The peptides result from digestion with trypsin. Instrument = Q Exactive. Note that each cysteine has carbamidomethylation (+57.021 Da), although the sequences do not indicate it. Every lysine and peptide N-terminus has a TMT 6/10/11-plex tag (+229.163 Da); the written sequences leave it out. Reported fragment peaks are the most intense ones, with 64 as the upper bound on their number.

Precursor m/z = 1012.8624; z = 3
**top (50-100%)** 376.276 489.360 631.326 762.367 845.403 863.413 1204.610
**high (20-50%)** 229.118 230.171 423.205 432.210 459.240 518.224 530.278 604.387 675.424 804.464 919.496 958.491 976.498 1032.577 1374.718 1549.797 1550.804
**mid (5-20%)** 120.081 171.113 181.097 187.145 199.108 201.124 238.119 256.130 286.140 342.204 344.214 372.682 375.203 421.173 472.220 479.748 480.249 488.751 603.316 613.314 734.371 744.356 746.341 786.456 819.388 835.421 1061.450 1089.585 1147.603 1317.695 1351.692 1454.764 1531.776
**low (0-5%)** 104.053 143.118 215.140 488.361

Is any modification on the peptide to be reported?
None to report.

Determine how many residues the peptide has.
Number of residues: 24.

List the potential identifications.
- NDATMTILDIGLPTGFDIDEADLK (99%)

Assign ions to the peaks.
104.053 is immonium M, 120.081 is immonium F, 143.118 is internal IG-CO, 171.113 is internal IG, 181.097 is internal PT-H2O, 187.145 is internal TI-CO, 199.108 is internal PT, 201.124 is internal LD-CO, 215.140 is internal TI, 229.118 is internal LD, 230.171 is cleaved tag, 238.119 is internal PTG-H2O, 256.130 is internal PTG, 286.140 is internal DIG, 342.204 is internal ILD, 344.214 is b1, 376.276 is y1, 421.173 is internal TGFD, 459.240 is b2, 489.360 is y2, 518.224 is internal PTGFD, 530.278 is b3, 604.387 is y3, 613.314 is b4-H2O, 631.326 is b4, 675.424 is y4, 734.371 is a5, 744.356 is b5-H2O, 762.367 is b5, 786.456 is y5-H2O, 804.464 is y5, 835.421 is a6, 845.403 is b6-H2O, 863.413 is b6, 919.496 is y6, 958.491 is b7-H2O, 976.498 is b7, 1032.577 is y7, 1089.585 is b8, 1147.603 is y8, 1204.610 is b9, 1317.695 is b10, 1351.692 is y10, 1374.718 is b11, 1531.776 is y12-H2O, 1549.797 is y12, 1550.804 is y12+i

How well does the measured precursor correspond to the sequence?
m/z (calc) = 1012.8666; error = -4.1 ppm.

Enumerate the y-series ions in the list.
y1, y2, y3, y4, y5, y6, y7, y8, y10 and y12.